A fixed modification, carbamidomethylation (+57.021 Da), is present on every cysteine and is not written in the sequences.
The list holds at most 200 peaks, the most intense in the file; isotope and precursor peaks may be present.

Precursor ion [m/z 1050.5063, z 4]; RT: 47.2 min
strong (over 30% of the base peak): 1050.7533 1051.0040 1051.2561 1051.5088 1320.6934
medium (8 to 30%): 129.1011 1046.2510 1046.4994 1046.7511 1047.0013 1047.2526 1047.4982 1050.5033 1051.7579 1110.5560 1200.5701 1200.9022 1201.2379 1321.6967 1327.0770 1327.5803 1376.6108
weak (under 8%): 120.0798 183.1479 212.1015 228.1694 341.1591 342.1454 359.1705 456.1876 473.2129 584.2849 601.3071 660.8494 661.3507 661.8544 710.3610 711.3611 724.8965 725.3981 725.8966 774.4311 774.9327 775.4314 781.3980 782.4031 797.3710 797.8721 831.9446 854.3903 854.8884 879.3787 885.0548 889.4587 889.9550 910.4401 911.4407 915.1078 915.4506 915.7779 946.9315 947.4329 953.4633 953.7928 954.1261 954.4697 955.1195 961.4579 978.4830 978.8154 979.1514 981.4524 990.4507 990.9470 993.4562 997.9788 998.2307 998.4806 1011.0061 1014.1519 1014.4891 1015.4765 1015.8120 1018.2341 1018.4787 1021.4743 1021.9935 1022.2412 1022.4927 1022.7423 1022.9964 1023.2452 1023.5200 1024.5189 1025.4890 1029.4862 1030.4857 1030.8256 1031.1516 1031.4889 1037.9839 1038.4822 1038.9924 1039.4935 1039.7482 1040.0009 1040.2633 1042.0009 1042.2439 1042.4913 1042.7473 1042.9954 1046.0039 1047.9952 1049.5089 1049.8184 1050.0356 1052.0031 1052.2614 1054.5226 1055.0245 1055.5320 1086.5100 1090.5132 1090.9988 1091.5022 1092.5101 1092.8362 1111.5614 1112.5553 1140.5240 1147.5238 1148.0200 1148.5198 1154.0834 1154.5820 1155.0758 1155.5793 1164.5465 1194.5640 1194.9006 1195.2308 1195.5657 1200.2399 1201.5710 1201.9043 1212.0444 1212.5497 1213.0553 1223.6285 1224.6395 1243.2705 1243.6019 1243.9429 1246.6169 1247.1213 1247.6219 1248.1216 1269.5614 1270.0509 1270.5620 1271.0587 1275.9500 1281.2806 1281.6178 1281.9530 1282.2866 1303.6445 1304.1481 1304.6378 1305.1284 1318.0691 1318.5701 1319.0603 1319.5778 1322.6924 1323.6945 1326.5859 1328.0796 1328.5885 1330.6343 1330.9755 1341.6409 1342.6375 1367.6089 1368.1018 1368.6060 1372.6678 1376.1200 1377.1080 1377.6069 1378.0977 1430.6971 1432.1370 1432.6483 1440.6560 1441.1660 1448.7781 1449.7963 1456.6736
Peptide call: NPFNKPNIETGEN[Deamidated]HNGQSISNENDVKPISIEAPQFYR
Conf.: 70%
Next best: NPFNKPNIETGENHN[Deamidated]GQSISNENDVKPISIEAPQFYR (prob. 25%)
The peaks do not settle the modification site.
Observed mass: 4197.996 Da
Annotated peaks under the best match: 1051.0040 -> p++++ M+2; 1051.2561 -> p++++ M+3; 1050.7533 -> p++++ M+1; 1320.6934 -> y11; 1046.7511 -> p-NH3++++ M+2; 1046.4994 -> p-NH3++++ M+1; 1050.5033 -> p++++; 1047.0013 -> p-NH3++++ M+3; 1321.6967 -> y11 M+1; 1200.9022 -> y32+++ M+2; 1046.2510 -> p-NH3++++; 1200.5701 -> y32+++ M+1; 1201.2379 -> y32+++ M+3; 1327.5803 -> b24++ M+2; 1110.5560 -> y9; 1376.6108 -> b25++ M+1; 1327.0770 -> b24++ M+1; 774.4311 -> y13++; 660.8494 -> y11++; 1377.1080 -> b25++ M+2; 910.4401 -> y7; 724.8965 -> y12++; 1022.4927 -> y36++++ M+2; 1322.6924 -> y11 M+2; 1111.5614 -> y9 M+1; 710.3610 -> y5; 774.9327 -> y13++ M+1; 1054.5226 -> b9; 781.3980 -> y6; 1200.2399 -> y32+++; 725.3981 -> y12++ M+1; 1376.1200 -> b25++; 1377.6069 -> b25++ M+3; 661.3507 -> y11++ M+1; 1022.2412 -> y36++++ M+1; 1326.5859 -> b24++; 1247.1213 -> y22++ M+1; 1368.1018 -> b25-NH3++ M+1; 1022.7423 -> y36++++ M+3; 1318.5701 -> b24-NH3++ M+1; 359.1705 -> b3; 1328.0796 -> b24++ M+3; 1046.0039 -> p-H2O++++; 601.3071 -> b5; 1038.4822 -> b19-H2O++ M+1; 473.2129 -> b4; 1023.5200 -> y8; 797.3710 -> b14++; 1154.5820 -> y20++ M+1; 947.4329 -> b17++ M+1; 1303.6445 -> y23++; 911.4407 -> y7 M+1; 854.8884 -> b15++ M+1; 915.4506 -> y24+++ M+1; 1212.5497 -> b22++ M+1; 1247.6219 -> y22++ M+2; 1304.1481 -> y23++ M+1; 1368.6060 -> b25-NH3++ M+2; 775.4314 -> y13++ M+2; 1037.9839 -> b19-H2O++; 1319.0603 -> b24-NH3++ M+2; 854.3903 -> b15++; 1212.0444 -> b22++; 953.7928 -> y25+++ M+1; 1367.6089 -> b25-NH3++; 797.8721 -> b14++ M+1; 954.1261 -> y25+++ M+2; 1155.0758 -> y20++ M+2; 1341.6409 -> b12; 1318.0691 -> b24-NH3++; 341.1591 -> b3-H2O; 711.3611 -> y5 M+1; 782.4031 -> y6 M+1; 584.2849 -> b5-NH3; 946.9315 -> b17++; 1112.5553 -> y9 M+2; 1155.5793 -> y20++ M+3; 915.7779 -> y24+++ M+2; 1246.6169 -> y22++; 1154.0834 -> y20++; 212.1015 -> b2; 1223.6285 -> y10; 1148.5198 -> b21++ M+2; 1055.5320 -> b9 M+1; 1090.5132 -> b20++; 1148.0200 -> b21++ M+1; 953.4633 -> y25+++; 1015.8120 -> y27+++ M+1; 1038.9924 -> b19-H2O++ M+2; 1448.7781 -> y12; 990.4507 -> b18++; 1021.9935 -> y36++++; 831.9446 -> y14++; 1456.6736 -> b13; 456.1876 -> b4-NH3; 1147.5238 -> b21++; 1024.5189 -> y8 M+1; 661.8544 -> y11++ M+2; 725.8966 -> y12++ M+2; 990.9470 -> b18++ M+1; 1224.6395 -> y10 M+1; 1323.6945 -> y11 M+3; 228.1694 -> internal-VK; 342.1454 -> b3-NH3; 1213.0553 -> b22++ M+2; 1342.6375 -> b12 M+1; 1248.1216 -> y22++ M+3; 1039.4935 -> b19-H2O++ M+3; 915.1078 -> y24+++; 120.0798 -> imm F; 1015.4765 -> y27+++

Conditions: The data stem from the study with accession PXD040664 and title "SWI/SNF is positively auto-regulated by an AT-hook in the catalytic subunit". This one is from Saccharomyces cerevisiae. Recorded for this sample: material: purified SWI/SNF complex bound to nucleosomes; treatment: BS3 crosslinking; dose: 115 uM BS3; time: 2 h crosslinking. Peptides were produced with trypsin as the protease. Data were collected with HCD fragmentation on LTQ Orbitrap Elite.